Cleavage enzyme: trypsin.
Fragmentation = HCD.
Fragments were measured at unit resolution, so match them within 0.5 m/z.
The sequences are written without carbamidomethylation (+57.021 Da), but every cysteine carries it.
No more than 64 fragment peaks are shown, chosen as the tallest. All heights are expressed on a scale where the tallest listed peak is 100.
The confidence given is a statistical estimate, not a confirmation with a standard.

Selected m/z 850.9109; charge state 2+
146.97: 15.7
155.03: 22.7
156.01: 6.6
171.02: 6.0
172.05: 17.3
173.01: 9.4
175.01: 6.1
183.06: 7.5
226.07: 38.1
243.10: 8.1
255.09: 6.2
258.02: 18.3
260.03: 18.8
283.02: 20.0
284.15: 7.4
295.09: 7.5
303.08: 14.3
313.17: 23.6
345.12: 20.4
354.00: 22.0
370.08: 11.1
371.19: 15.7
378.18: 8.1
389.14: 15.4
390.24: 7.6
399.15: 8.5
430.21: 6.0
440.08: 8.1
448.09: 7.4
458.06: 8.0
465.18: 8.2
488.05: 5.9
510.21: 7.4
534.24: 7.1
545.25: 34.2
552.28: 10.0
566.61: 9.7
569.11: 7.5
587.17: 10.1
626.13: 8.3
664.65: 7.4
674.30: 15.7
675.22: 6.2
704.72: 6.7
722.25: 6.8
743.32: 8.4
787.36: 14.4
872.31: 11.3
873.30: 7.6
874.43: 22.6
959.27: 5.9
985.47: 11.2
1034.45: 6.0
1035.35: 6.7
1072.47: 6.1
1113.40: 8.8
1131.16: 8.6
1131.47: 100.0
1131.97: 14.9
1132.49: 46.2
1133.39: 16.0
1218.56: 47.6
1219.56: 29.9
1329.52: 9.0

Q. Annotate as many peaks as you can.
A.
y_1 +K: 146.97
y_2 +I: 260.03
y_3 +E: 389.14
y_5 +GV: 545.25
y_6 +E: 674.30
y_7 +L: 787.36
y_8 +S: 874.43
y_9 +C: 1034.45
y_10 +P: 1131.47
y_11 +S: 1218.56
y_13²⁺ +PQ: 722.25
b_3 +EAG: 258.02
y_2-NH3: 243.10
y_3-H2O: 371.19
y_10-H2O: 1113.40
y_12-NH3: 1329.52
b_2-H2O: 183.06
b_5-H2O: 465.18
b_6-H2O: 552.28
y_6 M+1: 675.22
y_11 M+1: 1219.56

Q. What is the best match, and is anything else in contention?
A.
1. EAGPQSPCSLEGVEIK - confident, 99%